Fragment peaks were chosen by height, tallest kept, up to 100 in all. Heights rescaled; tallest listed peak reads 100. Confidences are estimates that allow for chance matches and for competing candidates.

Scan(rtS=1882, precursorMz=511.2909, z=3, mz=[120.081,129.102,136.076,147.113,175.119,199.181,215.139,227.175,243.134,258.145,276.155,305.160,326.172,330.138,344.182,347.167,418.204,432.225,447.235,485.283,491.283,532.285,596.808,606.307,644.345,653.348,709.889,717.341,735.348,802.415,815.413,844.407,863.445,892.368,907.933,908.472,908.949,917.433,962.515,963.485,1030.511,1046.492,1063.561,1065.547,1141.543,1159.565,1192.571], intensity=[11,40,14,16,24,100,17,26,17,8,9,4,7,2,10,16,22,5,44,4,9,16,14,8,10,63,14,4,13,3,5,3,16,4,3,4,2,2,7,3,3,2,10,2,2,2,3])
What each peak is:
- a2, 199.181
- y11^2+, 653.348
- y1-H2O, 129.102
- b2, 227.175
- internal LE, 243.134
- internal LE-CO, 215.139
- y7, 863.445
- y1, 147.113
- y9^2+, 532.285
- y12^2+, 709.889
- y10^2+, 596.808
- y6, 735.348
- y9, 1063.561
- internal LET, 344.182
- y11-H2O^2+, 644.345
- y4, 491.283
- y2, 276.155
- y2-H2O, 258.145
- y5, 606.307
- internal LET-H2O, 326.172
- y8, 962.515
- y7^2+, 432.225
- y6-H2O, 717.341
Potential peptides:
  LILETVKEDSKEK (confidence 99%)
Theoretical neutral mass: 1530.8505 Da | Precursor error: +0.2 ppm | Share of listed intensity explained: 70% | Bond coverage: 11 of 12 | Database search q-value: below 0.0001 | Species: Mus musculus | Precursor neutral mass: 1530.851 Da | Order not fixed by the main ion series: S10-K11

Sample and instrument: The sample comes from Mus musculus. The sample: material: nuclear extract; extract: GFP-trap immunoprecipitate. The digest was prepared with trypsin. Spectra from Q Exactive HF-X, fragmentation method HCD.